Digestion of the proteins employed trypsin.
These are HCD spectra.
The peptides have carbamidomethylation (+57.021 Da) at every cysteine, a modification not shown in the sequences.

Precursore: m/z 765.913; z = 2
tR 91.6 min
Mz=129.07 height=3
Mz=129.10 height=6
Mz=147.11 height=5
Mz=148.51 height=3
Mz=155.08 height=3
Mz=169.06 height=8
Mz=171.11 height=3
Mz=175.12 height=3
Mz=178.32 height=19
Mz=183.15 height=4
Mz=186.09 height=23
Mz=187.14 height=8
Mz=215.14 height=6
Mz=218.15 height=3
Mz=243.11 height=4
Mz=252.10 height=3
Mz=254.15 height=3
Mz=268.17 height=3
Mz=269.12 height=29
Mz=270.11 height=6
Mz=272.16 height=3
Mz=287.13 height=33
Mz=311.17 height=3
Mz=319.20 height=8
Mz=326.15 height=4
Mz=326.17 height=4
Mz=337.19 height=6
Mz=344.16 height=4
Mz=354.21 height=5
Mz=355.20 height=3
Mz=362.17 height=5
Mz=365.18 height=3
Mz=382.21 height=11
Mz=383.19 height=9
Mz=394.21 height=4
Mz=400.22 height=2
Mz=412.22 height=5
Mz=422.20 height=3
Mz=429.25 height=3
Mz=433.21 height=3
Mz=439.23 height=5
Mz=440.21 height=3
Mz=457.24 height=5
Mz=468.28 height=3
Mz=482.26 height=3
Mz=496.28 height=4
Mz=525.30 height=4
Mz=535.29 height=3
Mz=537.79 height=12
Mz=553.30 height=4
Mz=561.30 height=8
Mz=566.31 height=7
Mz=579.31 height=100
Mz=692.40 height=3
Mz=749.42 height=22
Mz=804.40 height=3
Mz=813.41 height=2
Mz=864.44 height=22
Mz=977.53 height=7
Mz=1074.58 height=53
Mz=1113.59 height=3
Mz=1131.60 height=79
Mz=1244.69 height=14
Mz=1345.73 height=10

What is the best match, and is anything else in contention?
1) GQTLGPLDGIPYTAK - 0.99

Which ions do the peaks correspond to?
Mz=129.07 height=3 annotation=none
Mz=129.10 height=6 annotation=y1-H2O
Mz=147.11 height=5 annotation=y1
Mz=148.51 height=3 annotation=none
Mz=155.08 height=3 annotation=int(GP)
Mz=169.06 height=8 annotation=b2-NH3
Mz=171.11 height=3 annotation=int(LG)
Mz=175.12 height=3 annotation=none
Mz=178.32 height=19 annotation=none
Mz=183.15 height=4 annotation=none
Mz=186.09 height=23 annotation=b2
Mz=187.14 height=8 annotation=int(TL-CO)
Mz=215.14 height=6 annotation=int(TL)
Mz=218.15 height=3 annotation=y2
Mz=243.11 height=4 annotation=none
Mz=252.10 height=3 annotation=none
Mz=254.15 height=3 annotation=int(TLG-H2O)
Mz=268.17 height=3 annotation=int(LGP)
Mz=269.12 height=29 annotation=b3-H2O
Mz=270.11 height=6 annotation=b3-NH3
Mz=272.16 height=3 annotation=int(TLG)
Mz=287.13 height=33 annotation=b3
Mz=311.17 height=3 annotation=none
Mz=319.20 height=8 annotation=y3
Mz=326.15 height=4 annotation=none
Mz=326.17 height=4 annotation=int(PLD)
Mz=337.19 height=6 annotation=none
Mz=344.16 height=4 annotation=int(PYT-H2O)
Mz=354.21 height=5 annotation=none
Mz=355.20 height=3 annotation=none
Mz=362.17 height=5 annotation=int(PYT)
Mz=365.18 height=3 annotation=none
Mz=382.21 height=11 annotation=b4-H2O
Mz=383.19 height=9 annotation=b4-NH3
Mz=394.21 height=4 annotation=none
Mz=400.22 height=2 annotation=b4
Mz=412.22 height=5 annotation=none
Mz=422.20 height=3 annotation=none
Mz=429.25 height=3 annotation=a5
Mz=433.21 height=3 annotation=int(PYTA)
Mz=439.23 height=5 annotation=b5-H2O
Mz=440.21 height=3 annotation=b5-NH3
Mz=457.24 height=5 annotation=b5
Mz=468.28 height=3 annotation=none
Mz=482.26 height=3 annotation=y4
Mz=496.28 height=4 annotation=int(PLDGI)
Mz=525.30 height=4 annotation=none
Mz=535.29 height=3 annotation=none
Mz=537.79 height=12 annotation=y10^2
Mz=553.30 height=4 annotation=none
Mz=561.30 height=8 annotation=y5-H2O
Mz=566.31 height=7 annotation=y11^2
Mz=579.31 height=100 annotation=y5
Mz=692.40 height=3 annotation=y6
Mz=749.42 height=22 annotation=y7
Mz=804.40 height=3 annotation=none
Mz=813.41 height=2 annotation=none
Mz=864.44 height=22 annotation=y8
Mz=977.53 height=7 annotation=y9
Mz=1074.58 height=53 annotation=y10
Mz=1113.59 height=3 annotation=y11-H2O
Mz=1131.60 height=79 annotation=y11
Mz=1244.69 height=14 annotation=y12
Mz=1345.73 height=10 annotation=y13

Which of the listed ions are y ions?
y1, y2, y3, y4, y5, y6, y7, y8, y9, y10, y11, y12 and y13.

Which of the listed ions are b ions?
b2, b3, b4 and b5.